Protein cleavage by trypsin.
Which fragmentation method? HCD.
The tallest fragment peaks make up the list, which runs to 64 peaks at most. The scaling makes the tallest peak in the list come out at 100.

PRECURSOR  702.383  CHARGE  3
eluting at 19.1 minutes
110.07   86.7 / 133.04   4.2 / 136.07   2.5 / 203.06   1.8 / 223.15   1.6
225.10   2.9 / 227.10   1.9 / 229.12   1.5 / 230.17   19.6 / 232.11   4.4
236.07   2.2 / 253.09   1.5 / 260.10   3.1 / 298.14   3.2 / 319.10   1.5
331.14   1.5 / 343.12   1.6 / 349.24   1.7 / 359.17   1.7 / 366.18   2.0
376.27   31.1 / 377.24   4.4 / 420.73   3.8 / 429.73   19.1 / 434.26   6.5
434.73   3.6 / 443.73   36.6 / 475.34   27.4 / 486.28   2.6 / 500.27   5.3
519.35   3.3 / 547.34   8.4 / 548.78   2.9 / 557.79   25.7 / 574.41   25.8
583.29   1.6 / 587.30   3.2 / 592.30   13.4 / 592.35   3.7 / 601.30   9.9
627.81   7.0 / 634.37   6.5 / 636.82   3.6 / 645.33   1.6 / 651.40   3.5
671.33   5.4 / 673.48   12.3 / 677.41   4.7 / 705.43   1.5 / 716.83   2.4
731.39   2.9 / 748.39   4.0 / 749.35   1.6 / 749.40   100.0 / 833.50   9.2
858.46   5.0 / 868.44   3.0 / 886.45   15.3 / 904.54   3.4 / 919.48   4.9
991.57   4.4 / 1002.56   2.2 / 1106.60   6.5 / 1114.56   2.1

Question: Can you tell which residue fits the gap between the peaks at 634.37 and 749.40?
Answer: The spacing comes out at 115.03. That corresponds to aspartate (D), residue mass 115.03.

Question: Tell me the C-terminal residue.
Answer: Residue: lysine (K).

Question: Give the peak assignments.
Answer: b5 at 749.40 | Imm-H at 110.07 | b6++ at 443.73 | y1 at 376.27 | y2 at 475.34 | y3 at 574.41 | b8++ at 557.79 | intact tag at 230.17 | b6 at 886.45 | b9-H2O++ at 592.30 | y4 at 673.48 | b9++ at 601.30 | y5 at 833.50 | b3 at 547.34 | b10-H2O++ at 627.81 | y8 at 1106.60 | b4 at 634.37 | b2 at 434.26 | b7++ at 500.27 | a6 at 858.46 | b1 at 377.24 | y7 at 991.57 | internal C(+57.02)V-CO at 232.11 | Imm-C(cam) at 133.04 | b6-H2O++ at 434.73 | b10++ at 636.82 | y6 at 904.54 | a3 at 519.35 | internal C(+57.02)V at 260.10 | b6-H2O at 868.44 | internal DH-CO at 225.10 | b8-H2O++ at 548.78 | b5-H2O at 731.39 | b11++ at 716.83 | b8 at 1114.56 | internal DHI at 366.18 | internal SD at 203.06 | internal C(+57.02)VV at 359.17 | a1 at 349.24 | internal AC(+57.02)V at 331.14 | internal SAC(+57.02) at 319.10 | internal DH at 253.09 | internal ID at 229.12

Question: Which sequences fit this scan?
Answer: (+229.16)-FGISDHIDSAC(+57.02)VVVK(+229.16), near certain

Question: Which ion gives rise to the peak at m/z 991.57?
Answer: The m/z 991.57 peak is y7, meaning the last 7 residues (SACVVVK), charge 1+.

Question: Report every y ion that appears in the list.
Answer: y1, y2, y3, y4, y5, y6, y7 and y8.

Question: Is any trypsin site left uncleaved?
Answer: The peptide contains none.

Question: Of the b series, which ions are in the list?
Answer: b1, b2, b3, b4, b5, b6, b7, b8, b9, b10 and b11.